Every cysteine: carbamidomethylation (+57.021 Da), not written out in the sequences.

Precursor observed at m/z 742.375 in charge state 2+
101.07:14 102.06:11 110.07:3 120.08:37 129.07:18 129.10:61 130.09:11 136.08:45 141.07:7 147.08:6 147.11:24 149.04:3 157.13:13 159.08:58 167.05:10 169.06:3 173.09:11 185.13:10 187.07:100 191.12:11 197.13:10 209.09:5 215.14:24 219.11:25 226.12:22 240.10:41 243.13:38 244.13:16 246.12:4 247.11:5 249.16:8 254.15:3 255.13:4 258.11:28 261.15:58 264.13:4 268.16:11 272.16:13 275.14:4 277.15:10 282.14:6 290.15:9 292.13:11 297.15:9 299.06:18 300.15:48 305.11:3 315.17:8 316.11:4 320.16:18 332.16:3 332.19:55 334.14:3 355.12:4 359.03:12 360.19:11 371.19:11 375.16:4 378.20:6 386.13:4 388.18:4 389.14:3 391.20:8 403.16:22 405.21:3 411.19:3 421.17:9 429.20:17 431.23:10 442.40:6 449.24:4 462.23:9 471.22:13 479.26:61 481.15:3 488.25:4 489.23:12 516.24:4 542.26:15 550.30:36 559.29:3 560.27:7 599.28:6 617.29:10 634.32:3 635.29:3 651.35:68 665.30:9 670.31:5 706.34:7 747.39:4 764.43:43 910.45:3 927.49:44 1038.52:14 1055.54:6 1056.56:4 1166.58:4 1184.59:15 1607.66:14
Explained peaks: 147.11 [y1], 261.15 [y2], 332.19 [y3], 479.26 [y4], 550.30 [y5], 651.35 [y6], 764.43 [y7], 927.49 [y8], 1184.59 [y10], 187.07 [b2], 300.15 [b3], 429.20 [b4], 129.10 [y1-H2O], 130.09 [y1-NH3], 244.13 [y2-NH3], 315.17 [y3-NH3], 462.23 [y4-NH3], 634.32 [y6-NH3], 747.39 [y7-NH3], 1038.52 [y9-NH3], 1166.58 [y10-H2O], 169.06 [b2-H2O], 282.14 [b3-H2O], 411.19 [b4-H2O], 159.08 [a2], 272.16 [a3], 157.13 [internal AI-CO], 173.09 [internal TA], 185.13 [internal AI], 191.12 [internal AF-CO], 197.13 [internal LT-H2O], 215.14 [internal LT], 219.11 [internal AF], 240.10 [internal EQ-H2O], 243.13 [internal IE], 249.16 [internal YL-CO], 258.11 [internal EQ], 264.13 [internal QY-CO], 277.15 [internal YL], 290.15 [internal AFA], 292.13 [internal QY], 320.16 [internal TAF], 360.19 [internal YLT-H2O], 371.19 [internal IEQ], 378.20 [internal YLT], 391.20 [internal TAFA], 403.16 [internal EQY-H2O], 405.21 [internal QYL], 421.17 [internal EQY], 449.24 [internal YLTA], 101.07 [immonium Q], 102.06 [immonium E], 120.08 [immonium F], 136.08 [immonium Y]
Candidate: DAIEQYLTAFANK
ID confidence: 99%
PTMs: none | Formula: C67H102N16O22 | Source protein: Lipoprotein (HMPREF9195_01508, A0AA87NQS1) | Location: 99-111

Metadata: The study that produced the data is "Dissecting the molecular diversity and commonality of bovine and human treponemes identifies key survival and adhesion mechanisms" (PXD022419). Conditions of this sample: material: cell pellet. Proteolytic enzyme: trypsin. Data acquired on Q Exactive.